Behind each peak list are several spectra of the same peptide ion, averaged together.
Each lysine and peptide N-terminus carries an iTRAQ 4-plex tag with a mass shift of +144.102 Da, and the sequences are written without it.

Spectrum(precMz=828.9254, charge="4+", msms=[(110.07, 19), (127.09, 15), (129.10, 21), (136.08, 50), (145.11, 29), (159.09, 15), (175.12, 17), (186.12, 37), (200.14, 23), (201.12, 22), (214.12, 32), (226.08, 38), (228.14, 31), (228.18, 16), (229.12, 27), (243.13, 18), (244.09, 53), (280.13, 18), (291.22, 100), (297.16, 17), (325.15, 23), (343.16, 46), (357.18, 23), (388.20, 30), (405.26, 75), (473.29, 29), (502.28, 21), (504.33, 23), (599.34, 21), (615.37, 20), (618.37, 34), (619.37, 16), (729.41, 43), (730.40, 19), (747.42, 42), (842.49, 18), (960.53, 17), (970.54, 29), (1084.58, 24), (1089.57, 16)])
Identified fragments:
y1 291.22
y2 405.26
y3 504.33
y4 618.37
y5 747.42
y7 960.53
y8 1089.57
b2 388.20
b7 970.54
b8 1084.58
y5-H2O 729.41
a3 473.29
internal-NV-CO 186.12
internal-NI-CO 200.14
internal-VE-CO 201.12
internal-NV 214.12
internal-EN-H2O 226.08
internal-NI 228.14
internal-VE 229.12
internal-LE 243.13
internal-EN 244.09
internal-ENV-H2O 325.15
internal-ENV 343.16
internal-NLE 357.18
intact tag 145.11
y4 isotope 619.37
Putative peptide: ENIINLENLENVENVENVENVENVNK 0.90
Backbone bonds with an ion: 10 of 25

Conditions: Sample source (organism): Plasmodium falciparum. Which fragmentation method? HCD.